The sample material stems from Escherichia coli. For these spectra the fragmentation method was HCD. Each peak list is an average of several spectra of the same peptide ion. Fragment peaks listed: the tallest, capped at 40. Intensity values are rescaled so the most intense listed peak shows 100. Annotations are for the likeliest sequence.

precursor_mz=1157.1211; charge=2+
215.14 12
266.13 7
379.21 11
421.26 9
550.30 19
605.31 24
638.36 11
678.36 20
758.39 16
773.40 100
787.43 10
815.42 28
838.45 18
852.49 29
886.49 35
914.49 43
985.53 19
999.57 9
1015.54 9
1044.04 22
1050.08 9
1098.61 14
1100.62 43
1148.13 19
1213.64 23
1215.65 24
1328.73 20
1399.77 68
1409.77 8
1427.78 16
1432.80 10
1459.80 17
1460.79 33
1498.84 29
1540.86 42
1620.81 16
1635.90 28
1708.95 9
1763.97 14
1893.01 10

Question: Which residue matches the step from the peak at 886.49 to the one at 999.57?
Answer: Subtraction gives 113.08, which matches the residue mass of leucine or isoleucine (L/I) (113.08).

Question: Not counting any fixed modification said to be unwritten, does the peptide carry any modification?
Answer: No, nothing to report.

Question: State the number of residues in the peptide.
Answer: It has 21 residues.

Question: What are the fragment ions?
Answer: 379.21 = y3+; 605.31 = y5+; 773.40 = y7+; 886.49 = y8+; 999.57 = y9+; 1100.62 = y10+; 1215.65 = y11+; 1328.73 = y12+; 1399.77 = y13+; 1498.84 = y14+; 1635.90 = y15+; 1763.97 = y16+; 1893.01 = y17+; 1015.54 = y18++; 1044.04 = y19++; 421.26 = b4+; 550.30 = b5+; 678.36 = b6+; 815.42 = b7+; 914.49 = b8+; 985.53 = b9+; 1098.61 = b10+; 1213.64 = b11+; 1427.78 = b13+; 1540.86 = b14+; 1708.95 = b16+; 1409.77 = b13-H2O+; 787.43 = a7+; 1148.13 = precursor-H2O++; 215.14 = internal-TL; 266.13 = internal-QH

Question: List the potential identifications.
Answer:
1. LIGHEQHVALDTLLPAPEFGR - 99%

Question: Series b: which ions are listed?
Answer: b4, b5, b6, b7, b8, b9, b10, b11, b13, b14 and b16.